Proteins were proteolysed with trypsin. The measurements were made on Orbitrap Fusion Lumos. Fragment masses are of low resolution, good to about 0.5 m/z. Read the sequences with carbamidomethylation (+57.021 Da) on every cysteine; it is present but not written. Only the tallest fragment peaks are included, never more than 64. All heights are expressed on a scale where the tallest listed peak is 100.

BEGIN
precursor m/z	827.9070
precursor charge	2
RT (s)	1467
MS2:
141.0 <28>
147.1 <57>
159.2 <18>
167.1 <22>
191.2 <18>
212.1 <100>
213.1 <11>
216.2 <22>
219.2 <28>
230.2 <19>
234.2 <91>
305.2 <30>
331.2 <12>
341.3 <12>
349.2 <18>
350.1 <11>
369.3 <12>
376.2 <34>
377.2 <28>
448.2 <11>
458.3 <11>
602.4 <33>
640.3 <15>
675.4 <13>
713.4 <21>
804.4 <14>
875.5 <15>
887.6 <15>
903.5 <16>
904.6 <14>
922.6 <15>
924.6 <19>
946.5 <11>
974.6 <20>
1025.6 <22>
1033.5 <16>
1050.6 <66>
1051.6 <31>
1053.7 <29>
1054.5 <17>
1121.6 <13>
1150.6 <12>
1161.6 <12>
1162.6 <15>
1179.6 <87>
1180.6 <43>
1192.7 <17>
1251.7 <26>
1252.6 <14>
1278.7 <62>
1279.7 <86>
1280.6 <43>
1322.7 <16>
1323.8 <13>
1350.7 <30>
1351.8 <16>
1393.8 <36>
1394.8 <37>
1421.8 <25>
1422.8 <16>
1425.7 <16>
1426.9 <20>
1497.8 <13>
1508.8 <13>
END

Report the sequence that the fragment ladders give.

The precursor ion at m/z 827.9070 carries charge 2+, so its neutral mass is 1653.799 Da.

With water plus a proton (19.018) as the starting point, the y ladder from the C-terminus reads:
y1 147.1: +128.1 = K/Q
y2 234.2: +87.1 = S
y3 305.2: +71.0 = A
y4 376.2: +71.0 = A
y6 602.4: +226.2 = a gap consistent with E + P, or L/I + L/I
y8 887.6: +285.2 = a gap consistent with E + R, or V + W
y9 1050.6: +163.0 = Y
y10 1179.6: +129.0 = E
y11 1278.7: +99.1 = V
y12 1425.7: +147.0 = F
Gap between the last y ion and the whole peptide (MH+): 229.1 = a gap consistent with D + N, or K/Q + T

b series, read from the N-terminus, beginning at a proton (1.007):
b2 159.2: +158.2 = a gap consistent with A + S, or G + T
b3 230.2: +71.0 = A
b 924.6: +694.4 = a gap that this step does not resolve
b 1053.7: +129.1 = E
b 1150.6: +96.9 = P
b 1279.7: +129.1 = E
b 1350.7: +71.0 = A
b 1421.8: +71.1 = A
b 1508.8: +87.0 = S
Gap from the last b ion to MH+ - H2O: 128.0 = K/Q

Across the two ladders, b 924.6 to the complement of y 887.6: 156.4 = R

So far the sequence reads [158.2 Da]AFVEYREPEAAS(K/Q), with masses in place of the unread parts.

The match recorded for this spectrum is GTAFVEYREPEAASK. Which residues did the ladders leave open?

- GT: calculated 158.069, observed 158.2
Total: 1653.800 Da calculated, 1653.799 Da from the precursor.

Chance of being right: 99%
Explained peaks: y1 147.1 | b2 159.2 | b3-18 212.1 | y2-18 216.2 | b3 230.2 | y2 234.2 | y3 305.2 | y4 376.2 | b5-18 458.3 | y6 602.4 | y7-18 or y12^2 713.4 | y8 887.6 | b8 924.6 | a9 1025.6 | y9 1050.6 | y9 13C 1051.6 | b9 1053.7 | b9 13C 1054.5 | b10 1150.6 | y10-18 1161.6 | y10-17 1162.6 | y10 1179.6 | y10 13C 1180.6 | a11 1251.7 | y11 1278.7 | b11 1279.7 | b11 13C 1280.6 | a12 1322.7 | b12 1350.7 | b12 13C 1351.8 | b13 1421.8 | b13 13C 1422.8 | y12 1425.7 | b14 1508.8